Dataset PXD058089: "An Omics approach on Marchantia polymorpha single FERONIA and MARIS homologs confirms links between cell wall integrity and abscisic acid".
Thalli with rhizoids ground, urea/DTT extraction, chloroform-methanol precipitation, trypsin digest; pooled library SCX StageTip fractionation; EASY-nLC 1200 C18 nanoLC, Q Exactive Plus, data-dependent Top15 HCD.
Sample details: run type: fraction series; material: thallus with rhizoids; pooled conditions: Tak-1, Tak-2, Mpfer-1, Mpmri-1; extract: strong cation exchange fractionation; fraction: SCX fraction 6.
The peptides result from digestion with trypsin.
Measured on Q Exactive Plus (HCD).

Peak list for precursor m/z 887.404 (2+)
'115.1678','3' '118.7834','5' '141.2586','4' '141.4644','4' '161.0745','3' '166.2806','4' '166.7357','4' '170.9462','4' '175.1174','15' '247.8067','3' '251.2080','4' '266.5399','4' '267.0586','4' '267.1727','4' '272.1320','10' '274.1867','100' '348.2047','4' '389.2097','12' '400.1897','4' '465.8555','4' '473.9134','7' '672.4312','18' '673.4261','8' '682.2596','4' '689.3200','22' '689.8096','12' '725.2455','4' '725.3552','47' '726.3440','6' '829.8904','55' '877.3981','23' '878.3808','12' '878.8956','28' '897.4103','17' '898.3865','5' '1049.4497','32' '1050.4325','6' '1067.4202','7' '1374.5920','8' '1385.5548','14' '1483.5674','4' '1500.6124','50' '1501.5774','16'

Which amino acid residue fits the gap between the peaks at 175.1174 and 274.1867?
The gap amounts to 99.0693; the matching residue is valine (V) at residue mass 99.0684.

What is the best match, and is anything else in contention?
1. DRQPLDGDSQSADDVR (0.99)

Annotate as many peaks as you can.
ion	m/z
y1	175.1174
b2	272.1320
y2	274.1867
y3	389.2097
b3	400.1897
b6	725.3552
y15++	829.8904
y8	877.3981
parent-H2O++	878.3808
parent-NH3++	878.8956
b8	897.4103
y10	1049.4497
y13	1374.5920
b14-NH3	1483.5674
b14	1500.6124

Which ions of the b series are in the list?
b2, b3, b6, b8 and b14.

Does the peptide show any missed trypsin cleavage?
Total missed: 1 (after R2).